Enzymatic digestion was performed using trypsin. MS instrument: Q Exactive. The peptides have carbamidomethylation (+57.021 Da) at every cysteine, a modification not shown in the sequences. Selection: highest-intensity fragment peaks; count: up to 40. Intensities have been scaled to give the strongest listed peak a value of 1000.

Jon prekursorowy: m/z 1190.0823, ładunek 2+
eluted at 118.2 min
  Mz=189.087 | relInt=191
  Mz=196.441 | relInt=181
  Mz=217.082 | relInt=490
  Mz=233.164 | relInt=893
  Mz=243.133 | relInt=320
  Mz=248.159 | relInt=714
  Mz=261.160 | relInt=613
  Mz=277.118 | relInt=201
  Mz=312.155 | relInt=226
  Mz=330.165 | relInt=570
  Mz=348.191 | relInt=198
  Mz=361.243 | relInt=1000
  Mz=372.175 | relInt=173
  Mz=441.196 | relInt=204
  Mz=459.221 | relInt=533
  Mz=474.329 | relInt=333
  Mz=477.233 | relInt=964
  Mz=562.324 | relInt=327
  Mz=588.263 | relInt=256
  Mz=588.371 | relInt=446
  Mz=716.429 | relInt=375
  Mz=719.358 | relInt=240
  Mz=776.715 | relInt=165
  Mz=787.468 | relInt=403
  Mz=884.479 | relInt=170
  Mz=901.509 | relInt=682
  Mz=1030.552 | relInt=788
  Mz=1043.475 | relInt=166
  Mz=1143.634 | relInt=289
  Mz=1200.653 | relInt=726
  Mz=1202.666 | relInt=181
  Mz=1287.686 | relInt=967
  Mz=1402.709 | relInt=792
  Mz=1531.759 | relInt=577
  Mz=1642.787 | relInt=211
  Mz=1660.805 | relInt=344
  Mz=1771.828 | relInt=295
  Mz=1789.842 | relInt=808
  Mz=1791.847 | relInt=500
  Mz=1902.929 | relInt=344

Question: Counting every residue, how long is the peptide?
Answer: It has 21 residues.

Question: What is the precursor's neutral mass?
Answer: 2378.150 Da = 2 × (m/z − 1.00728).

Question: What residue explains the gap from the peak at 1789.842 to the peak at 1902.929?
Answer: Measured gap 113.087 versus residue mass 113.084: a match to leucine or isoleucine (L/I).

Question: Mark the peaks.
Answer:
mz,ion
248.159,y2 +TK
361.243,y3 +L
474.329,y4 +I
588.371,y5 +N
716.429,y6 +Q
787.468,y7 +A
901.509,y8 +N
1030.552,y9 +E
1143.634,y10 +L
1200.653,y11 +G
1287.686,y12 +S
1402.709,y13 +D
1531.759,y14 +E
1660.805,y15 +E
1789.842,y16 +E
1902.929,y17 +I
261.160,b2 +FI
348.191,b3 +S
477.233,b4 +E
719.358,b6 +IE
884.479,y8-NH3
1642.787,y15-H2O
1771.828,y16-H2O
459.221,b4-H2O
233.164,a2
189.087,int(SE-CO)
217.082,int(SE)
243.133,int(EI)
312.155,int(ISE-H2O)
330.165,int(ISE)
372.175,int(EIE)

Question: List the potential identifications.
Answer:
#1 FISEIEEEDSGLENAQNILTK (0.99)

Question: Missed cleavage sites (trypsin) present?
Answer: No missed cleavages.

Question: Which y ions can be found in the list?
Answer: y2, y3, y4, y5, y6, y7, y8, y9, y10, y11, y12, y13, y14, y15, y16 and y17.